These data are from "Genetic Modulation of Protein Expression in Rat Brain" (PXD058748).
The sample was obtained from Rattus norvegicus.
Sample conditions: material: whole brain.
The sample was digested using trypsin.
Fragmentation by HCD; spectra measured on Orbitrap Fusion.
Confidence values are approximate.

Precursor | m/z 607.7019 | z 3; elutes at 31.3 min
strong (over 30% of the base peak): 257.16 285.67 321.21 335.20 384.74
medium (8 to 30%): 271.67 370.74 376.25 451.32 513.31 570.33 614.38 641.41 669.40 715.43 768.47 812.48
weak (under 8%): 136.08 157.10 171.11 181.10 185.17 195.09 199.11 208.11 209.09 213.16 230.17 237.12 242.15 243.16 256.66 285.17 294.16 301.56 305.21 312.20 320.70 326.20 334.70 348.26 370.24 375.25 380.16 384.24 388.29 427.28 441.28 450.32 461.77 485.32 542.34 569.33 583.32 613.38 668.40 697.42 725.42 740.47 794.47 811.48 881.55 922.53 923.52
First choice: (tmtpro)-AHGVVIQPTYK(tmtpro)
Match confidence: 0.99
Modified residues: a TMTpro tag on the N-terminus and a TMTpro tag on K11 | Explained intensity: 77% | Bond coverage: 10 of 10 | Precursor neutral mass: 1820.084 Da | Order taken from the database: none
Fragment assignments: 136.08 -> Imm-Y | 157.10 -> GV internal | 171.11 -> PT-CO internal | 181.10 -> PT-H2O internal | 185.17 -> VI-CO internal | 195.09 -> HG internal | 199.11 -> PT internal | 213.16 -> VI internal | 242.15 -> IQ internal | 257.16 -> b2++ | 285.67 -> b3++ | 294.16 -> HGV internal | 305.21 -> whole tag | 326.20 -> b4-H2O++ | 335.20 -> b4++ | 348.26 -> a1 | 376.25 -> b1 | 384.74 -> b5++ | 441.28 -> b6++ | 451.32 -> y1 | 461.77 -> y5-H2O++ | 485.32 -> a2 | 513.31 -> b2 | 542.34 -> a3 | 570.33 -> b3 | 614.38 -> y2 | 641.41 -> a4 | 669.40 -> b4 | 697.42 -> y3-H2O | 715.43 -> y3 | 740.47 -> a5 | 768.47 -> b5 | 794.47 -> y4-H2O | 812.48 -> y4 | 881.55 -> b6 | 922.53 -> y5-H2O | 923.52 -> y5-NH3